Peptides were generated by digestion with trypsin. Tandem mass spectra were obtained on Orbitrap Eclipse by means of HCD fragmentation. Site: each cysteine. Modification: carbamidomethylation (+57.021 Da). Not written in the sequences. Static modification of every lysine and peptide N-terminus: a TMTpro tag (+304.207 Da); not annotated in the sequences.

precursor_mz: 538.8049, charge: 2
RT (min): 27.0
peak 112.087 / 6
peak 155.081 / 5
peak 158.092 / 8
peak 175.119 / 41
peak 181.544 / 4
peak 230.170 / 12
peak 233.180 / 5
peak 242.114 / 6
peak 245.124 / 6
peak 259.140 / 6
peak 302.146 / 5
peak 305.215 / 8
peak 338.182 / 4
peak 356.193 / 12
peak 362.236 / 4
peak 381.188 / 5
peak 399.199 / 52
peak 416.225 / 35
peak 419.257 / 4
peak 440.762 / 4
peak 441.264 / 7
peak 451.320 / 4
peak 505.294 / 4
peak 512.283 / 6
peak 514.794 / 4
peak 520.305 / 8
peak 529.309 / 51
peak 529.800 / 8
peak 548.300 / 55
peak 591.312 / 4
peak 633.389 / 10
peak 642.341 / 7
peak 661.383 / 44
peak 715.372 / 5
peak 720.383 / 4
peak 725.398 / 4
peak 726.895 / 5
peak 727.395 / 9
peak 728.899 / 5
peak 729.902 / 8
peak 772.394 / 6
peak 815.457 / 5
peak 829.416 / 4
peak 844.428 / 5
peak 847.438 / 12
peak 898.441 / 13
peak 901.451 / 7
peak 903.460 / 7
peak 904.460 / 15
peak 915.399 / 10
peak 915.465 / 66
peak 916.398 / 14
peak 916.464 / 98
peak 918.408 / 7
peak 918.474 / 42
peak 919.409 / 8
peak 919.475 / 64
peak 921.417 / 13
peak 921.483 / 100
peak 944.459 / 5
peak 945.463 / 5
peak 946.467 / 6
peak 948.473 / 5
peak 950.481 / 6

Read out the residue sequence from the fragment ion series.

With m/z 538.8049 and charge 2+, the precursor has a neutral mass of 1075.595 Da.

Series: y; read from: C-terminus; start: water plus a proton (19.018):
y1 175.119: +156.101 = R
y? 416.225: +241.106 = residues left unassigned
y? 529.309: +113.084 = L/I
y? 715.372: +186.063 = a gap that may be W, or A + D, or E + G (this step gives no order)
From the final y ion to the whole peptide (MH+): 361.23 = G with the terminal +304.21

Series: b; read from: N-terminus; start: a proton (1.007):
b1 362.236: +361.229 = G with the terminal +304.21
b2 419.257: +57.021 = G
b3 548.300: +129.043 = E
b4 661.383: +113.083 = L/I
b6 815.457: +154.074 = a gap that may be G + P (this step gives no order)
From the final b ion to the full peptide (MH+, water subtracted): 243.13 = a gap that may be R + S (this step gives no order)

Between the cleavages of b 815.457 and y 175.119, by the precursor mass: 87.03 = S

These singly charged ions give only part of the sequence: GGEL[154.074]SR. Read L as L or I.

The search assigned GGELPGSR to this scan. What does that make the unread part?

PG weighs 154.074, for the gap of 154.074.
Calculated mass 1075.595 Da; observed 1075.595 Da.

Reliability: high, 99%
Annotation: 548.30 b3, 399.20 y4-NH3, 529.31 y5, 661.38 b4, 175.12 y1, 416.23 y4, 633.39 a4, 520.31 a3, 529.80 precursor-H2O^2, 158.09 y1-NH3, 305.22 whole tag, 112.09 immonium R-NH3, 242.11 int(PGS), 245.12 y2-NH3, 512.28 y5-NH3, 815.46 b6, 715.37 y7, 302.15 y3-NH3, 419.26 b2, 362.24 b1